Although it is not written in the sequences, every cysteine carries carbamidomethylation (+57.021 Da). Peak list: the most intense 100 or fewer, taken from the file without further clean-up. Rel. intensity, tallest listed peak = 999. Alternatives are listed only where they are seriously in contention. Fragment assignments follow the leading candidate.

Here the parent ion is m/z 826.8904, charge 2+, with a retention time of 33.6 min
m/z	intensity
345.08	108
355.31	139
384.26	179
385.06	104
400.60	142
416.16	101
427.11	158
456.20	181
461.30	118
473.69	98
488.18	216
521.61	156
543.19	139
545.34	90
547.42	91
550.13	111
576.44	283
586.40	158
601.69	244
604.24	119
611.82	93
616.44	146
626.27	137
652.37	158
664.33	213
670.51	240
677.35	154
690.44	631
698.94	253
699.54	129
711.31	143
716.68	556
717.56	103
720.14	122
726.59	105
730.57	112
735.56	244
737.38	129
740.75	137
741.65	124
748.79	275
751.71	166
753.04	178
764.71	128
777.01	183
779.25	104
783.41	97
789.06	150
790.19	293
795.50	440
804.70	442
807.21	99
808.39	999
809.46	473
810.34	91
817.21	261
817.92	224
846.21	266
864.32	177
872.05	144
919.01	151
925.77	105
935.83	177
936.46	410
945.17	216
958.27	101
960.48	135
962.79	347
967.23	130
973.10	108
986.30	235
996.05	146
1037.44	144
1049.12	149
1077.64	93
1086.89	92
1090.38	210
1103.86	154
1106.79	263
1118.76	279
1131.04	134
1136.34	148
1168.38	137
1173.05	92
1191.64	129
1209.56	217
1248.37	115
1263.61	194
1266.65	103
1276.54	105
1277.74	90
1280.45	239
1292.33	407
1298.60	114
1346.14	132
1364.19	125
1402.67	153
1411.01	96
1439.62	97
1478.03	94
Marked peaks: 345.08 a4, 355.31 b4-H2O, 416.16 a5, 461.30 y4, 576.44 y5 or a6, 604.24 b6, 690.44 y6 or y12²⁺, 817.92 prec-H2O²⁺, 864.32 b8, 936.46 y8, 1077.64 b10, 1209.56 y10, 1276.54 b12-NH3, 1277.74 b12-NH3 iso1, 1280.45 y11
Candidates, best first:
* GTDVACIFVNDTANR [0.99]
Chemical formula: C68H109N21O25S
Monoisotopic mass: 1651.7624 Da
Error: +2.3 ppm
Backbone bonds with an ion: 7 of 14
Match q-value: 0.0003
Protein match: 2,3-bisphosphoglycerate-dependent phosphoglycerate mutase (gpmA, B2UQ72)
Residues: 311-325
Protein's organism: Akkermansia muciniphila

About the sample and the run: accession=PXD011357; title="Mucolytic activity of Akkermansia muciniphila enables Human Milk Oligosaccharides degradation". Biological source: Akkermansia muciniphila ATCC BAA-835. The sample: strain: Muc T (ATCC BAA-835); material: cells; genotype: wild type; medium: basal medium with 0.5% purified mucin; time: 15 h. The proteins underwent trypsin digestion. Tandem mass spectra were obtained on LTQ Orbitrap by means of CID fragmentation. Fragment tolerance: 0.5 m/z.